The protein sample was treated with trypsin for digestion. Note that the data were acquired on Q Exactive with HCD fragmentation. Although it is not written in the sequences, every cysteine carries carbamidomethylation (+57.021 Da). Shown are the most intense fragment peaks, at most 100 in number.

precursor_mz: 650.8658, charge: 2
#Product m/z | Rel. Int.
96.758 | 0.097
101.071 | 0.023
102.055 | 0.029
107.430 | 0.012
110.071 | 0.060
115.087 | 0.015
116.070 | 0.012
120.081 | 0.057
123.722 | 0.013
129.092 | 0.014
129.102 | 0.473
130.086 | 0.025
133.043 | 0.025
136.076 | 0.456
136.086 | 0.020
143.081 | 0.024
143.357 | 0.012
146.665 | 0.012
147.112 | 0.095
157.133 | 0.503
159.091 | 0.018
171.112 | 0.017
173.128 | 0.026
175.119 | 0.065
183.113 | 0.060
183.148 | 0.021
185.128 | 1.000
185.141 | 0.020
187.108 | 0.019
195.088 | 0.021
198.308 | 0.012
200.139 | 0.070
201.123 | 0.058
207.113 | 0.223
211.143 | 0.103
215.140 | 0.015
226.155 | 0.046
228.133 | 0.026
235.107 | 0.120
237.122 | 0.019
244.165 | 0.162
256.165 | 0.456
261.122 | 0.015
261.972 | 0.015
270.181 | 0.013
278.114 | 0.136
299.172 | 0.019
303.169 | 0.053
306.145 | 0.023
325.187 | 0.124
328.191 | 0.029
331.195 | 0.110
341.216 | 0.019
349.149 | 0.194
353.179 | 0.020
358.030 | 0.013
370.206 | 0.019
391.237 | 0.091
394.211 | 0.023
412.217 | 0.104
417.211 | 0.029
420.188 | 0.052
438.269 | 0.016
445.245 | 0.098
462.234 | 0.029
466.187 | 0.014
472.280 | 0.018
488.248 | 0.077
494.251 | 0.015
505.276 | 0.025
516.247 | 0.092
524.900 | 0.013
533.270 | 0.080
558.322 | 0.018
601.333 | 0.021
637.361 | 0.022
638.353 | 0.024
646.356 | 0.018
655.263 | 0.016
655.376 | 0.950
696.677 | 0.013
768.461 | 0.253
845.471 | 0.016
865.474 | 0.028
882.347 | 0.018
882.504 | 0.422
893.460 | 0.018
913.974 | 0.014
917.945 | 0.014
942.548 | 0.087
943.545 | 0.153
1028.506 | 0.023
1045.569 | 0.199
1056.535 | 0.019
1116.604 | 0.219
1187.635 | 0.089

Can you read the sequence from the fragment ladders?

Since the precursor at m/z 650.8658 has charge 2+, its neutral mass is 1299.717 Da.

Series: y; read from: C-terminus; start: water plus a proton (19.018):
y1 147.112: +128.094 = K
y2 244.165: +97.053 = P
y3 331.195: +87.030 = S
y4 445.245: +114.050 = N
y5 558.322: +113.077 = L/I
y6 655.376: +97.054 = P
y7 768.461: +113.085 = L/I
y8 882.504: +114.043 = N
y9 1045.569: +163.065 = Y
y10 1116.604: +71.035 = A
y11 1187.635: +71.031 = A
From the last y ion up to MH+: 113.09 = L/I

From the N-terminus, the b series, with one proton (1.007) as its origin:
b2 185.128: +184.121 = possibly A + L/I (order not shown)
b3 256.165: +71.037 = A
b5 533.270: +277.105 = possibly N + Y (order not shown)
b6 646.356: +113.086 = L/I

The matched peptide reads IAAYNLPLNSPK and has a calculated mass of 1299.719 Da. The ladders do not distinguish L from I.

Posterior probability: 99%
Fragment annotation: 115.09 int(AA-CO), 129.10 y1-H2O, 130.09 y1-NH3, 136.08 Y immonium, 143.08 int(AA), 147.11 y1, 157.13 a2, 183.15 int(LP-CO), 185.13 b2, 200.14 int(NL-CO), 207.11 int(AY-CO), 211.14 int(LP), 226.16 y2-H2O, 228.13 int(NL), 235.11 int(AY), 244.17 y2, 256.17 b3, 278.11 int(YN), 306.15 int(AAY), 325.19 int(NLP), 328.19 y6²⁺, 331.20 y3, 349.15 int(AYN), 412.22 int(PLNS), 420.19 int(AAYN), 438.27 int(NLPL), 445.25 y4, 462.23 int(AYNL), 488.25 int(YNLP), 505.28 a5, 516.25 b5-NH3, 533.27 b5, 558.32 y5, 637.36 y6-H2O, 638.35 y6-NH3, 646.36 b6, 655.38 y6, 768.46 y7, 865.47 y8-NH3, 882.50 y8, 1045.57 y9, 1116.60 y10, 1187.64 y11